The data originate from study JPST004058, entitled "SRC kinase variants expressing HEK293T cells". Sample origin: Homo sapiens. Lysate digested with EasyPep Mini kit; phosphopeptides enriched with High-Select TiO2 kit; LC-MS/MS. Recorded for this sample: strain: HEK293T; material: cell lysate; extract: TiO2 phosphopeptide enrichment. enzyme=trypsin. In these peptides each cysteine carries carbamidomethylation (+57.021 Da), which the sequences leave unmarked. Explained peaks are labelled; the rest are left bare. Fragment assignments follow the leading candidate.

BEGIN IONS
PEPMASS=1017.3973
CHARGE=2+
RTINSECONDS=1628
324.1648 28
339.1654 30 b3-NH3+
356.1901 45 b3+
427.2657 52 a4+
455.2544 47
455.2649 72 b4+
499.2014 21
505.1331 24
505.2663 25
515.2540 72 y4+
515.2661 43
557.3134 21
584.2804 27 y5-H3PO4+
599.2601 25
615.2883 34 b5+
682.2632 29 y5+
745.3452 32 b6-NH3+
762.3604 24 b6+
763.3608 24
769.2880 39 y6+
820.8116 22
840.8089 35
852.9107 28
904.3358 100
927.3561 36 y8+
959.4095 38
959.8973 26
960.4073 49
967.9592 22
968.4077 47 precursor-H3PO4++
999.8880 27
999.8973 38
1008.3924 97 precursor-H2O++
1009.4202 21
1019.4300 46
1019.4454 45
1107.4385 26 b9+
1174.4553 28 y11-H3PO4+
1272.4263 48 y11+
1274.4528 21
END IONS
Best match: LNQVCFDDDGTSS(ph)PQDR, probability 0.98
PTMs: phosphorylation on S13; Chemical formula: C78H121N24O36PS; Error: -1.6 ppm; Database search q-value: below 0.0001; Protein: Nuclear pore complex protein Nup93 (NUP93, Q8N1F7); Taxon: Homo sapiens